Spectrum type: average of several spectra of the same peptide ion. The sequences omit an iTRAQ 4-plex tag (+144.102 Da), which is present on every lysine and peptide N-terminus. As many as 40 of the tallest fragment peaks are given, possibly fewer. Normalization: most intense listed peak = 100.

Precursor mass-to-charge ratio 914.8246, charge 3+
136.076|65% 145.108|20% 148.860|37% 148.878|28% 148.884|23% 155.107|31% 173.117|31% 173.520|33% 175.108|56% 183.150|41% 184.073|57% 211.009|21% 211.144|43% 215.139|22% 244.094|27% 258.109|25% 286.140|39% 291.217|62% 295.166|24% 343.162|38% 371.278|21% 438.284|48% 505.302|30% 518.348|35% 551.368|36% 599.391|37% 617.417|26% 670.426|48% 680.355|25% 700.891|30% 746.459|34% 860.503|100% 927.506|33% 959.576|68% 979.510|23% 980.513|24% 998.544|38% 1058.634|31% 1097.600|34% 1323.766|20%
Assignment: ILFVENVVENVDTQAFNDLFK, confident, 99%
Modified residues: only the fixed ones
Chemical formula: C121[13C]6H196N28[15N]2O37
Explained intensity: 42%
Bond coverage: 12 of 20
Order not fixed by the main ion series: I1-L2, E9-Q14, F16-D18
Annotated peaks:
860.503: b6
959.576: b7
291.217: y1
438.284: y2
998.544: y7
343.162: internal VEN
551.368: y3
518.348: b3
746.459: b5
927.506: y6
1058.634: b8
244.094: internal EN
617.417: b4
371.278: b2
145.108: cleaved tag

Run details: The sample originates from Plasmodium falciparum. Spectra were acquired by HCD fragmentation.